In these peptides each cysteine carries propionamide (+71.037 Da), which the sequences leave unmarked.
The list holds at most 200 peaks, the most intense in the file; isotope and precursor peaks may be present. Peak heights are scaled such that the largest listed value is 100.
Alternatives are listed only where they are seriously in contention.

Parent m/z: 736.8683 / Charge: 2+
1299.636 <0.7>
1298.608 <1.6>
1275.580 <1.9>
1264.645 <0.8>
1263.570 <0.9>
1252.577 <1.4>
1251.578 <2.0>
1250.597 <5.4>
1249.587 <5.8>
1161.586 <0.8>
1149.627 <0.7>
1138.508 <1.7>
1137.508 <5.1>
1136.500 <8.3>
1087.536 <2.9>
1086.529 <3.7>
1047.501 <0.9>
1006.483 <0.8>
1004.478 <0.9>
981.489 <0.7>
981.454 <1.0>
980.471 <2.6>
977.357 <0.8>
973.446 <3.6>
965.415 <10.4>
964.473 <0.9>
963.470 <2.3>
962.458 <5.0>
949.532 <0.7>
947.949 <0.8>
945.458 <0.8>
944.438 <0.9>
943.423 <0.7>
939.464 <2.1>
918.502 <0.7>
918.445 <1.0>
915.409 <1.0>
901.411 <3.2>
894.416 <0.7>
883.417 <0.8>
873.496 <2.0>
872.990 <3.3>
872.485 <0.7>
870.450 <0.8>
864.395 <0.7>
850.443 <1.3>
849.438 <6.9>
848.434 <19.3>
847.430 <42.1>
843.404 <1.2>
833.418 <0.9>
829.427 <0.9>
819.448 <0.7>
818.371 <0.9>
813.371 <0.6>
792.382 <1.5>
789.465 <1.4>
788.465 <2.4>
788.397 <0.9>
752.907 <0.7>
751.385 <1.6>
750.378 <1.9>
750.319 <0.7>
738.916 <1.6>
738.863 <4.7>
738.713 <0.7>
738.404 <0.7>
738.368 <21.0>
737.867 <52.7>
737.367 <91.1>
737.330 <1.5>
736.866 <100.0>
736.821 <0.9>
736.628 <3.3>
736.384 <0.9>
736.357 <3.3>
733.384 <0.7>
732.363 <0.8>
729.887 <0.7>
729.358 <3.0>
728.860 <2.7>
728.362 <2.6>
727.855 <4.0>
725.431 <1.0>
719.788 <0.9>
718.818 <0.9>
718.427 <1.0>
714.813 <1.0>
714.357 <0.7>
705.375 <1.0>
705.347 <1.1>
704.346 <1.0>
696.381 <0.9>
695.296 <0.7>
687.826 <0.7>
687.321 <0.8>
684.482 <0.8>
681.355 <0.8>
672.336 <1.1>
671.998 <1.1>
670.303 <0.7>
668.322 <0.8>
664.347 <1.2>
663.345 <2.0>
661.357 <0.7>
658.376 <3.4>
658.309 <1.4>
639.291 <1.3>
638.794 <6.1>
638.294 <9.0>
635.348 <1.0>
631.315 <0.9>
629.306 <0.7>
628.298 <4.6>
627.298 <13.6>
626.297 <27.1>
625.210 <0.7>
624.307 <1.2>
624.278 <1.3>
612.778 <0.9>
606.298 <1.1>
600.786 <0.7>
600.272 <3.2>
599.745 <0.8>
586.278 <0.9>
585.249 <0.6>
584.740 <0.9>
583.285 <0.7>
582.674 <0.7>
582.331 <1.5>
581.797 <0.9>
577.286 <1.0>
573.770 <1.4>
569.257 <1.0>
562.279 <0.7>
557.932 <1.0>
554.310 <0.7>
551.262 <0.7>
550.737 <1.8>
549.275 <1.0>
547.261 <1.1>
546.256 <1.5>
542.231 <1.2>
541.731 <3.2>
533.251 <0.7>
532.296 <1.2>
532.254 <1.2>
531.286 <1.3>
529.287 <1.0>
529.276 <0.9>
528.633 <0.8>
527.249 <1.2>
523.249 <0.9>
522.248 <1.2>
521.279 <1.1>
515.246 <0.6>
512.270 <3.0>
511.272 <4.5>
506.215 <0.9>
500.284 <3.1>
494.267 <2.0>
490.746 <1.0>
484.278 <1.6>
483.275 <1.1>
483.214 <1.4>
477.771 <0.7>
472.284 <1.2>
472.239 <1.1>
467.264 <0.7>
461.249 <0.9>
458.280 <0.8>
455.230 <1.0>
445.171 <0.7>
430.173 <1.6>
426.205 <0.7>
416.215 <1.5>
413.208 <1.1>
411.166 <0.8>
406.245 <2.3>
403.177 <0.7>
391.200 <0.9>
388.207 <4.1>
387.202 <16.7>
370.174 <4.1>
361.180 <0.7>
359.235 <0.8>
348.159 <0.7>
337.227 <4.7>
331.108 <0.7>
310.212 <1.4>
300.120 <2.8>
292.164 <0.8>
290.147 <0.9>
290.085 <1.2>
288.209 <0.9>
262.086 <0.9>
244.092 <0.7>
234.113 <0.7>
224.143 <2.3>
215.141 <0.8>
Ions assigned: no ion series assigned
Assignment: unassigned

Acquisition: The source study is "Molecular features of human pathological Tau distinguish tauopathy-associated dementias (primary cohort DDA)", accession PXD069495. Sample from Homo sapiens. The sample: material: cerebral cortex; clinical group: chronic traumatic encephalopathy; extract: sarkosyl-insoluble fraction. The proteins were cleaved with trypsin. The spectra were recorded on timsTOF Pro.